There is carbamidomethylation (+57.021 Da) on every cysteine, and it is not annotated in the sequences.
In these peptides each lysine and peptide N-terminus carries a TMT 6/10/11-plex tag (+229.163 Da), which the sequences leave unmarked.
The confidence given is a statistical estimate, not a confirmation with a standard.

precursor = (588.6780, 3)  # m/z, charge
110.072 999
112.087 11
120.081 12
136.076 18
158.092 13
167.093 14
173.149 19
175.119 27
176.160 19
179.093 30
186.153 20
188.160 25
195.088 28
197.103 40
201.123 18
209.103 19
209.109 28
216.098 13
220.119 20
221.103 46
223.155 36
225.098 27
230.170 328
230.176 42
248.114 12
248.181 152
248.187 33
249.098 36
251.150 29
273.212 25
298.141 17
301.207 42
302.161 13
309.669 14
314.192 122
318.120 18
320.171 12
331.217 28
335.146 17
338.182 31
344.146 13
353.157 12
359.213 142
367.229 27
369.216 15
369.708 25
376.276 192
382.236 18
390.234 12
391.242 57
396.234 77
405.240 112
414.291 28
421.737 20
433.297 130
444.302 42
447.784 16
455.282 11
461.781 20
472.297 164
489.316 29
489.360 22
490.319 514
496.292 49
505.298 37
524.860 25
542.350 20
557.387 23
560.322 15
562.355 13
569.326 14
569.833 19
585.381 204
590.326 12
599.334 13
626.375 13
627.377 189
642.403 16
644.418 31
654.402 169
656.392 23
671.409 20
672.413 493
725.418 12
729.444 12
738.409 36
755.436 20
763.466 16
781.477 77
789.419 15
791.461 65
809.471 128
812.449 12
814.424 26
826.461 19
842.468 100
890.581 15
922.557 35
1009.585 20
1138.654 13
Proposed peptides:
#1 EIISHISQHGGK, very high
Mods: only the fixed ones; Theoretical neutral mass: 1763.0096 Da; Intensity explained: 80%; Bonds covered: 11 of 11; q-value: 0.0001; Protein: Structural maintenance of chromosomes flexible hinge domain-containing protein 1 (SMCHD1, A6NHR9); Organism: Homo sapiens; Observed mass: 1763.012 Da
Fragment matches: Imm-H 110.072, y3 490.319, b4 672.413, whole tag 230.170, b3 585.381, y1 376.276, y4 627.377, b4-H2O 654.402, b2 472.297, b1 359.213, y2 433.297, b5 809.471, y4++ 314.192, b5++ 405.240, y6 842.468, a5 781.477, b5-H2O++ 396.234, b5-H2O 791.461, b7-H2O++ 496.292, a2 444.302, int(SH-CO) 197.103, b7++ 505.298, int(HI-CO) 223.155, y5-NH3 738.409, b6 922.557, int(ISH) 338.182, a4 644.418, int(HI) 251.150, a1 331.217, int(HG) 195.088, int(SH) 225.098, y5-NH3++ 369.708, a3 557.387, b6++ 461.781, y6++ 421.737, y5 755.436, b7 1009.585, int(IS) 201.123, int(SQH-H2O) 335.146, b8-H2O++ 560.322, b8++ 569.326, int(HG-CO) 167.093, int(SQ) 216.098, y9++ 590.326, int(SQH) 353.157, int(ISH-H2O) 320.171

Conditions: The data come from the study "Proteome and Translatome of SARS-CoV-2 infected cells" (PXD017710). Species of origin: Homo sapiens. Recorded for this sample: run type: fraction series; material: cells; fraction: 8. enzyme=trypsin. Instrument: Q Exactive HF (fragmentation by HCD).